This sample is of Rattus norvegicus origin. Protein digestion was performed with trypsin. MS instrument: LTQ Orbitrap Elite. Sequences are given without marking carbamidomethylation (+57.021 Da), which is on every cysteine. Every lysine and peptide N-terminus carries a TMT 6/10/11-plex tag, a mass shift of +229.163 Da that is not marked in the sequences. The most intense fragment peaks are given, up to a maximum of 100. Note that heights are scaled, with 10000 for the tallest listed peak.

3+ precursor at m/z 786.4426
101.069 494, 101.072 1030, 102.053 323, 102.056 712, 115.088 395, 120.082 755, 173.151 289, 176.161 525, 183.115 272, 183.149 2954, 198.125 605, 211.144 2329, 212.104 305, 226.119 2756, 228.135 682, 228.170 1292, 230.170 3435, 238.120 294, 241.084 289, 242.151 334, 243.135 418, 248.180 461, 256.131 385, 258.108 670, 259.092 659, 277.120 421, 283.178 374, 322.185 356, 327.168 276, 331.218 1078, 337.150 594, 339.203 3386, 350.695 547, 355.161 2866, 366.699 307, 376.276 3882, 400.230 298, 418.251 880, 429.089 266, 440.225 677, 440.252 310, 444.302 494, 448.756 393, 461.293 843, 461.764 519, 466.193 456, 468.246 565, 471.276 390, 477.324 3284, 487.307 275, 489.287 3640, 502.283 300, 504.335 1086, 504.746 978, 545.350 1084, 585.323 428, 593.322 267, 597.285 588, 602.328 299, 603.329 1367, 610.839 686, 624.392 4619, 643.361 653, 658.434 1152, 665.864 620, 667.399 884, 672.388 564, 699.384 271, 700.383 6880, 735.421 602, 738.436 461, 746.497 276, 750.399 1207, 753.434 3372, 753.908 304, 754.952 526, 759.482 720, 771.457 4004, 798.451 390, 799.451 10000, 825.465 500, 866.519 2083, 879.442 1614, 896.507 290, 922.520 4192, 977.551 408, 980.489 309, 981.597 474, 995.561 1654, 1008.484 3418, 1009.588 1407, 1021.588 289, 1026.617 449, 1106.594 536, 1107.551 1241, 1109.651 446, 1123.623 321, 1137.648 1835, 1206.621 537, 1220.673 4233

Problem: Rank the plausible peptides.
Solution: TSAPGGVPLQPQELEFTK - 99%

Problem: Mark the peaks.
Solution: 799.451 = b7 | 700.383 = b6 | 624.392 = y3 | 1220.673 = y8 | 771.457 = a7 | 376.276 = y1 | 489.287 = b3 | 230.170 = tag ion | 339.203 = internal-PLQ | 753.434 = y4 | 477.324 = y2 | 183.149 = internal-PL-28 | 355.161 = internal-PQE | 226.119 = internal-QP | 211.144 = internal-PL | 866.519 = y5 | 1137.648 = b10 | 995.561 = y6 | 1009.588 = b9 | 331.218 = b1 | 101.072 = imm Q | 418.251 = b2 | 461.293 = a3 | 120.082 = imm F | 102.056 = imm E | 610.839 = y8^2+ | 258.108 = internal-QE | 643.361 = b5 | 665.864 = y9-18^2+ | 198.125 = internal-QP-28 | 735.421 = y4-18 | 337.150 = internal-PQE-18 | 597.285 = internal-PQELE | 468.246 = internal-PQEL | 672.388 = a6 | 1106.594 = y7-17 | 981.597 = a9 | 1109.651 = a10 | 277.120 = internal-EF | 243.135 = internal-EL | 977.551 = y6-18 | 471.276 = b3-18 | 256.131 = internal-SAP | 242.151 = internal-LQ | 1123.623 = y7 | 212.104 = internal-PGG | 602.328 = y8-17^2+ | 238.120 = internal-SAP-18 | 896.507 = b8

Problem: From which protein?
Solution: Cytochrome b-c1 complex subunit 2, mitochondrial (Uqcrc2, P32551), residues 24 to 41.